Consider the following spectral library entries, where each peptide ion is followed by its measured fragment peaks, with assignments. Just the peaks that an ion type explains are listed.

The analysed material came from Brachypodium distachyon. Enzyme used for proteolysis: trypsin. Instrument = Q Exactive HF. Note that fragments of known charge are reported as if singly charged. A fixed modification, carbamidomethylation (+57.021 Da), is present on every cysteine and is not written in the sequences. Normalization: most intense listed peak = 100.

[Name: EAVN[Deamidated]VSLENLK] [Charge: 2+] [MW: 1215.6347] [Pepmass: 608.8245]
# mz|height [%]|ion
703.3974|100|y6
201.0869|63|b2
917.4922|58|y8
173.0921|38|a2
397.1699|31|b4-H2O
802.4641|30|y7
183.0764|27|b2-H2O
282.1440|25|b3-H2O
129.1024|25|y1-H2O
374.2404|21|y3
503.2796|18|y4
616.3664|18|y5
147.1127|16|y1
843.4152|11|b8
260.1969|7|y2
130.0861|7|y1-NH3
444.2088|7|internal SLEN
END
Confidence: 0.99

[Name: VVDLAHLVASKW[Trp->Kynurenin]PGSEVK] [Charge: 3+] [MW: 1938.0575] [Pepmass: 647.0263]
# mz|height [%]|ion
129.1023|100|y1-H2O
616.3296|74|y6
171.1491|62|a2
1740.9242|38|y16
147.1125|23|y1
199.1440|20|b2
934.5128|18|y8
110.0718|15|immonium H
130.0865|15|y1-NH3
314.1718|15|b3
806.4062|14|y7
437.2135|13|internal DLAH
730.4164|11|b7-H2O
1092.5583|11|y10
258.1445|10|internal VAS
558.3357|10|b11-H2O++
246.1810|9|y2
1512.8076|9|y14
920.5059|7|y17++
470.2268|7|internal PGSEV
END
Confidence: 0.90